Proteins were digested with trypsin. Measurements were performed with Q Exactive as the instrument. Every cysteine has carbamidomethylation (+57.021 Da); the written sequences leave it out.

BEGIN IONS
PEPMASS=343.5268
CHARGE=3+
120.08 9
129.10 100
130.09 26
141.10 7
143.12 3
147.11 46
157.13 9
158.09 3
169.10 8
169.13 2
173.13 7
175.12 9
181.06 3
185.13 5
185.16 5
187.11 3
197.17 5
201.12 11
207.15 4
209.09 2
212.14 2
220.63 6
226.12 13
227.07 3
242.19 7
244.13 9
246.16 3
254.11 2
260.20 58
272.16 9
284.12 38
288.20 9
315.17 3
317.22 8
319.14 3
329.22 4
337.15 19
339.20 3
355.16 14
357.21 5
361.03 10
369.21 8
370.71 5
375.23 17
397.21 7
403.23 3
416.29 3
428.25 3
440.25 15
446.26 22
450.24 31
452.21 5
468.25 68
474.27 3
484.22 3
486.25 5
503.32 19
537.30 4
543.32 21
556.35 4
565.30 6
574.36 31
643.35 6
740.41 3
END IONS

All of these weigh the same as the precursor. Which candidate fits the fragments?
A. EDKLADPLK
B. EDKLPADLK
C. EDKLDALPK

B, namely EDKLPADLK. Totals of matched b and y ions: 5 for A, 7 for B and 4 for C.

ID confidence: 0.99
Annotated peaks:
| m/z | ion |
|---|---|
| 129.10 | y1-H2O |
| 130.09 | y1-NH3 |
| 147.11 | y1 |
| 227.07 | b2-H2O |
| 242.19 | y2-H2O |
| 260.20 | y2 |
| 272.16 | y5²⁺ |
| 284.12 | internal-PAD |
| 355.16 | b3-H2O |
| 357.21 | y3-H2O |
| 375.23 | y3 |
| 397.21 | internal-LPAD |
| 428.25 | y4-H2O |
| 446.26 | y4 |
| 468.25 | b4-H2O |
| 486.25 | b4 |
| 543.32 | y5 |
| 565.30 | b5-H2O |